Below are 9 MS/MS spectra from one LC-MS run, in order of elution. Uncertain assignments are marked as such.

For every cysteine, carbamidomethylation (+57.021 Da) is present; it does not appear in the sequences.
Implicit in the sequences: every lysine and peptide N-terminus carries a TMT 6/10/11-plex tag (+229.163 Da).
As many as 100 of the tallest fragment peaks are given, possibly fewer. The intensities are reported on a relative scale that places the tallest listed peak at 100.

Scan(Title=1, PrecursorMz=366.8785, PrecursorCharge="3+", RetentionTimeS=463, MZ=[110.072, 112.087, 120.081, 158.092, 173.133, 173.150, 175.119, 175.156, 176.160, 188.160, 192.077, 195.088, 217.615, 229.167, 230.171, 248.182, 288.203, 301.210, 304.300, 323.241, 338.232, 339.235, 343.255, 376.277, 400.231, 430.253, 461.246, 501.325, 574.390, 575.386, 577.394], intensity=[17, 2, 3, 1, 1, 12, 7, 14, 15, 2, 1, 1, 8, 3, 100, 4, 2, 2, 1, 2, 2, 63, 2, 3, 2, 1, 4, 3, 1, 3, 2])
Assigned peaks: y1 (175.119), y4 (461.246), b1 (343.255), b3 (501.325), y1-NH3 (158.092), H immonium (110.072), R-NH3 immonium (112.087), cleaved tag (230.171)
Call: ITGHSAQR 55%; else something unlisted 45%
Precursor neutral mass: 1097.614 Da

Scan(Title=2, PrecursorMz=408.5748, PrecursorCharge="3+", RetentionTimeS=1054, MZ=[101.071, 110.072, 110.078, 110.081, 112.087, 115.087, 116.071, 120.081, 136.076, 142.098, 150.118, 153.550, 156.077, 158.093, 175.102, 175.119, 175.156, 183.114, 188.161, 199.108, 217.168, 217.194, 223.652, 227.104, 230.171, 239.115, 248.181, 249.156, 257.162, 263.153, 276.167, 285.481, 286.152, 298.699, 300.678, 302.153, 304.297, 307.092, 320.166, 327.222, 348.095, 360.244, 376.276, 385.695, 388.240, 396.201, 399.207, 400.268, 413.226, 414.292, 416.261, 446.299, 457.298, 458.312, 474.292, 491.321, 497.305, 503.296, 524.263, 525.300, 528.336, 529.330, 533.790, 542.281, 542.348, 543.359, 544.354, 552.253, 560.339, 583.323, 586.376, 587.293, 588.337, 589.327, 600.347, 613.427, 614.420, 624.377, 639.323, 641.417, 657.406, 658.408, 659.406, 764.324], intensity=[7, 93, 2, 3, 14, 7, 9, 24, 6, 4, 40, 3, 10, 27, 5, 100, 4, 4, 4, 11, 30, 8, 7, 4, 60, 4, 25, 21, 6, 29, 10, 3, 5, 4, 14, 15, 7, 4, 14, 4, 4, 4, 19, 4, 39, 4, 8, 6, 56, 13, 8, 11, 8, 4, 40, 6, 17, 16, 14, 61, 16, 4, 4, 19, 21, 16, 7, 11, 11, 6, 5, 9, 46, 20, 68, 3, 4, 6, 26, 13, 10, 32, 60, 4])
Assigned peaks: y1 (175.119), y3 (416.261), y4 (503.296), y5 (600.347), y5++ (300.678), b2 (388.240), b3 (525.300), b3++ (263.153), y1-NH3 (158.093), y2-NH3 (286.152), y5-NH3 (583.323), a2 (360.244), a3 (497.305), Q immonium (101.071), H immonium (110.072), R-NH3 immonium (112.087), cleaved tag (230.171)
Call: SAHVPSLQR 85%; else something unlisted 15%
Precursor mass error: +3.3 ppm | Matched intensity: 40% | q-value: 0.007 | Precursor neutral mass: 1222.703 Da

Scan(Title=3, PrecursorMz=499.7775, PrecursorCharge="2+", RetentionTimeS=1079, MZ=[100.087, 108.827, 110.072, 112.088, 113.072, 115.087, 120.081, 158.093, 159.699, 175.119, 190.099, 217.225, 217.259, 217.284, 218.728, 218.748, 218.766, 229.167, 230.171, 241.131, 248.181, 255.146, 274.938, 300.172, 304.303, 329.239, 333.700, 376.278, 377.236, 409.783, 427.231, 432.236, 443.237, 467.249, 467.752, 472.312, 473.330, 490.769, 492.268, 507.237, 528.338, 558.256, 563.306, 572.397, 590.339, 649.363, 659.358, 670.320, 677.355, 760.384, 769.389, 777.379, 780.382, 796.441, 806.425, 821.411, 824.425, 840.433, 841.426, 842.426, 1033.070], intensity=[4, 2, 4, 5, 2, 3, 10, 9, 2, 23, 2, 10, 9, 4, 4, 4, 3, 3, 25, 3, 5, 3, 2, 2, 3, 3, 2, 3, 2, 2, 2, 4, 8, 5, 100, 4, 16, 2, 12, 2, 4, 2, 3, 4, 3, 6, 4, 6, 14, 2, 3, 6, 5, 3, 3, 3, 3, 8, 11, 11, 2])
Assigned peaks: y1 (175.119), y6 (670.320), b1 (329.239), b4 (590.339), b5 (677.355), b6 (824.425), y1-NH3 (158.093), b5-H2O (659.358), b6-H2O (806.425), a6 (796.441), precursor-H2O++ (490.769), R-NH3 immonium (112.088), F immonium (120.081), cleaved tag (230.171)
Call: VSSSSFR 50%; else something unlisted 50%
Precursor neutral mass: 997.540 Da

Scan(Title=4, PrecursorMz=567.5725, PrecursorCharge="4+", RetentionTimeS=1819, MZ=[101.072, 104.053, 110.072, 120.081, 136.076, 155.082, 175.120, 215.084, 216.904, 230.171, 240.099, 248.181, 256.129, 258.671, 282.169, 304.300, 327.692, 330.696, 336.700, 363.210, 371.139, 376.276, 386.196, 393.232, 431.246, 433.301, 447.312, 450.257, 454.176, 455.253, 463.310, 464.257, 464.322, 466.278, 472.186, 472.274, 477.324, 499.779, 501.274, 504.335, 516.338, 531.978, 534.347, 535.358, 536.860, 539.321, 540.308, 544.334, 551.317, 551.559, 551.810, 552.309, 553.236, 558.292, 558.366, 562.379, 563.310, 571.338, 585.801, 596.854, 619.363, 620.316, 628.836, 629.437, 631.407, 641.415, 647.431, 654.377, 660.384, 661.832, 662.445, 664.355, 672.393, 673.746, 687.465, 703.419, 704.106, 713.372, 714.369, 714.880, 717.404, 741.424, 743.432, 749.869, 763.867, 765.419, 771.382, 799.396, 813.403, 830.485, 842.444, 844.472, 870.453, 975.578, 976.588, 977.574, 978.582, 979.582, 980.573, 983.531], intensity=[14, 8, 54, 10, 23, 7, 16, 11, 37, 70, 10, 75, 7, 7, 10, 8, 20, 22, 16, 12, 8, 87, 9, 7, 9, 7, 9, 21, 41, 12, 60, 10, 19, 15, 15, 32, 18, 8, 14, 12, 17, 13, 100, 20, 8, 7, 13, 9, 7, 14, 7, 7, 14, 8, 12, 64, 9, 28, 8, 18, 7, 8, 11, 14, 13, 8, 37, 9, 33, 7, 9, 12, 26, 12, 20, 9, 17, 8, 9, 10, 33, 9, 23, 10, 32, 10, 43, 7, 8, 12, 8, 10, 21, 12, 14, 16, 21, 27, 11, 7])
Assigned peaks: no assignments
Call: unknown
Precursor neutral mass: 2266.261 Da

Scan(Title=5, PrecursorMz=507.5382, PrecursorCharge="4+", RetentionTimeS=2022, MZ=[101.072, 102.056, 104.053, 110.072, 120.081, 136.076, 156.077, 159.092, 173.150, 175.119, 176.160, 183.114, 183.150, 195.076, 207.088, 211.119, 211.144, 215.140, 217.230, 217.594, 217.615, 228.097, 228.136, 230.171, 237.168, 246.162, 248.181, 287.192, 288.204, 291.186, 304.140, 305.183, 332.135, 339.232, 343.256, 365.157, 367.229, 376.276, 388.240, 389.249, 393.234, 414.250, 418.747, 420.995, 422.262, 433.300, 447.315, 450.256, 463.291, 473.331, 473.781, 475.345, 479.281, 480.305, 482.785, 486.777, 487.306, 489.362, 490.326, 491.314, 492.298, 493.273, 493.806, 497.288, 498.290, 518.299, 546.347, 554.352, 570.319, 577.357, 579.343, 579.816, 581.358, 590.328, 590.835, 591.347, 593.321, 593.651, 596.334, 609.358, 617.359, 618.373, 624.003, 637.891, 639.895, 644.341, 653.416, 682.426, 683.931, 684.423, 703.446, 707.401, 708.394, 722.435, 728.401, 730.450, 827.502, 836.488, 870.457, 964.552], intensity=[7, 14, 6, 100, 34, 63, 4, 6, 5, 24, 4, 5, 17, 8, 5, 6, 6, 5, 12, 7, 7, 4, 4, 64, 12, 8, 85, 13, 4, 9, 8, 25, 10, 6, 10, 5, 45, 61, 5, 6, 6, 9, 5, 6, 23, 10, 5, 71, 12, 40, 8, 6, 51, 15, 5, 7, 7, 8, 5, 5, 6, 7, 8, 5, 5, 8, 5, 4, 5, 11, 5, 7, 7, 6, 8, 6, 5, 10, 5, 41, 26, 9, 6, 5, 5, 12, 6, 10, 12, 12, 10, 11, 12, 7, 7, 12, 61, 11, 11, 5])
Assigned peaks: no assignments
Call: unassigned
Precursor neutral mass: 2026.124 Da

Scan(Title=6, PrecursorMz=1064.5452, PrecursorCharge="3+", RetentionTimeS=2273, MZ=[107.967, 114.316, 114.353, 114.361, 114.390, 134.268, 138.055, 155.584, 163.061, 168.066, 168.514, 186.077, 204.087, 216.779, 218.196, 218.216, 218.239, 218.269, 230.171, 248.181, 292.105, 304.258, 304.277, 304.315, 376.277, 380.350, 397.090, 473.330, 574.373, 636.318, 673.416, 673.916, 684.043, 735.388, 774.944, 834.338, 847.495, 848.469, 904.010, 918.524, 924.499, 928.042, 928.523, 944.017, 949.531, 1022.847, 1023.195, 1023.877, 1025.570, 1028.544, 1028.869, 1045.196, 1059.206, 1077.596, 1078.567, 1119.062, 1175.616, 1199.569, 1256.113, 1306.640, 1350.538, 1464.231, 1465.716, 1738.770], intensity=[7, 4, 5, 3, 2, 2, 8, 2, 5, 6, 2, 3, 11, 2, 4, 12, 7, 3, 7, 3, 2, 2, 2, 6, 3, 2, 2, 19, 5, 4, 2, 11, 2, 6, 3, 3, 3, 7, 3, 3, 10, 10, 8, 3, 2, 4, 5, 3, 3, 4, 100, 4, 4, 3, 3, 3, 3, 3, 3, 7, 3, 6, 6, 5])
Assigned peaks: no assignments
Call: not identified
Precursor neutral mass: 3190.614 Da

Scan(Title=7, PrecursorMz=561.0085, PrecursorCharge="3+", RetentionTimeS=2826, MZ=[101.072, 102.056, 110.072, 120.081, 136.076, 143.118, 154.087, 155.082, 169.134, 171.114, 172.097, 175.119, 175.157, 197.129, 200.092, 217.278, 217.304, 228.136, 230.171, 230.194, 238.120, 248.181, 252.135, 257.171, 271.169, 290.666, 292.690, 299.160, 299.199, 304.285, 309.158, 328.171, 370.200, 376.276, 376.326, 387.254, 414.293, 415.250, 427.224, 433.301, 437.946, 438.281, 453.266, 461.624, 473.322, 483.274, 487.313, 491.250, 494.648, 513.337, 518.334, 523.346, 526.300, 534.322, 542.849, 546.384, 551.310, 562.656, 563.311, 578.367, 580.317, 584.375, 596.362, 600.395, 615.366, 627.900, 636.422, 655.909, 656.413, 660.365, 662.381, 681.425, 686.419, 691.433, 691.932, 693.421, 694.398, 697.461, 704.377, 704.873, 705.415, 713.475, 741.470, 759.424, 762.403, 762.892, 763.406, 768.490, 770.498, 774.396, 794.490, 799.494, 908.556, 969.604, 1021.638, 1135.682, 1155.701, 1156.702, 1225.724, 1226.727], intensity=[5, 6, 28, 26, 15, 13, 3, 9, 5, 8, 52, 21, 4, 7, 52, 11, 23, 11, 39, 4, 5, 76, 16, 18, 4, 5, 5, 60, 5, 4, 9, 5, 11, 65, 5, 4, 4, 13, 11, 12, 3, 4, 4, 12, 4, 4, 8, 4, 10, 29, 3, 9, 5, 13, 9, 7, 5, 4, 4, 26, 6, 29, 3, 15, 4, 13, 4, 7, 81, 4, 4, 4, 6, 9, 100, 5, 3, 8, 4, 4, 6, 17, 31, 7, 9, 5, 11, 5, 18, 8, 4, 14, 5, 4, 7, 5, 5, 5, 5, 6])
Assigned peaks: no assignments
Call: unassigned
Precursor neutral mass: 1680.004 Da

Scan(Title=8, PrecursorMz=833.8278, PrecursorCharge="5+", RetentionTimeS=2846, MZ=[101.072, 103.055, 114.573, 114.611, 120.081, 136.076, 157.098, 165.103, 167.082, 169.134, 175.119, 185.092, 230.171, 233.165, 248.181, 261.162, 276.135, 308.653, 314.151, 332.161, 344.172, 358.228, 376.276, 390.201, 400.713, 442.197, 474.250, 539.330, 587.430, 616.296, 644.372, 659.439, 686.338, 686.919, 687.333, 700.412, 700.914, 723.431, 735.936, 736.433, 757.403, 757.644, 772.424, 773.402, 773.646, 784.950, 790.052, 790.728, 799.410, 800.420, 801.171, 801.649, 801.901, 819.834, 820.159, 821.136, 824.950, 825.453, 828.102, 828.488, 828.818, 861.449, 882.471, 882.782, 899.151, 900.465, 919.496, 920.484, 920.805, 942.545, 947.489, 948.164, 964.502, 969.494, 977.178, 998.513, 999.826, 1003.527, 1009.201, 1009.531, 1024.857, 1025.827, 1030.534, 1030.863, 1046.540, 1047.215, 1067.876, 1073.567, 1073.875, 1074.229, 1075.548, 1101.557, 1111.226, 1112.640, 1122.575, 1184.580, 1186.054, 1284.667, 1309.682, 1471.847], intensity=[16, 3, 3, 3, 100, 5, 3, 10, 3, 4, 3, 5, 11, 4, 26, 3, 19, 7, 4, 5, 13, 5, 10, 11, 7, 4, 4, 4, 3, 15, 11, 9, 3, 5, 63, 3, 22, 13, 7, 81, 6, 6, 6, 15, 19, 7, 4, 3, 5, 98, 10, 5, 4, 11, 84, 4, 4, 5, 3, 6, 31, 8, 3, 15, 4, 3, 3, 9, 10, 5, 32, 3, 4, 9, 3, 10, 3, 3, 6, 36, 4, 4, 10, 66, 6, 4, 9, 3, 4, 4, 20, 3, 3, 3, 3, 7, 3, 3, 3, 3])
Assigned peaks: no assignments
Call: no confident match
Precursor neutral mass: 4164.103 Da

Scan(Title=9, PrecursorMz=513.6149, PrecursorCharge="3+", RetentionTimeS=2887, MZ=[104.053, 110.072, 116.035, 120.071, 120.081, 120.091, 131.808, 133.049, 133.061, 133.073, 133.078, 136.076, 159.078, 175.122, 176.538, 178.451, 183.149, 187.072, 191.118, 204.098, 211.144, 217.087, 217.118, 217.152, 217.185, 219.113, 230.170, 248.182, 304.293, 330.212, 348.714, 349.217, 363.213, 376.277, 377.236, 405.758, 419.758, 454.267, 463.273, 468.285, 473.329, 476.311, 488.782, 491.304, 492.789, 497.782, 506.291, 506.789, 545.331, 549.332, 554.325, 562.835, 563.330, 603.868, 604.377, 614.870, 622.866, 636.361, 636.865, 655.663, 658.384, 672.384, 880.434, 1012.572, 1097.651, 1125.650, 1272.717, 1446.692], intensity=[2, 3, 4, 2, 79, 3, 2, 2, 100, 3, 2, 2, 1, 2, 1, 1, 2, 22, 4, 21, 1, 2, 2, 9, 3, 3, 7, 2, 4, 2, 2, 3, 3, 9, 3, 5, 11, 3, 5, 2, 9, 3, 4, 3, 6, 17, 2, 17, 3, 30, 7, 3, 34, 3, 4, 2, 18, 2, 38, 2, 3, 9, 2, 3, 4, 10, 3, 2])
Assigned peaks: y1 (376.277), y2 (491.304), y3 (604.377), y6 (1012.572), y6++ (506.789), y6-H2O++ (497.782), H immonium (110.072), cleaved tag (230.170)
Call: CHRDHLDK 30%; else something unlisted 70%
Precursor neutral mass: 1537.823 Da

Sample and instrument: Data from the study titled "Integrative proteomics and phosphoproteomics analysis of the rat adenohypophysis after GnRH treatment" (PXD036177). Species of origin: Rattus norvegicus. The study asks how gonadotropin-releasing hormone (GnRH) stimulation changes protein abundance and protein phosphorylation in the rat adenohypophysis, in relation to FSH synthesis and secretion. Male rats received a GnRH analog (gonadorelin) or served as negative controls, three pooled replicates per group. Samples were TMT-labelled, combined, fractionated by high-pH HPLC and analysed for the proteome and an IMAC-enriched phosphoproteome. Sample conditions: material: adenohypophysis; multiplexed conditions: negative control and GnRH (gonadorelin) treated. Protease for the digest: trypsin. Instrument: Q Exactive HF, HCD.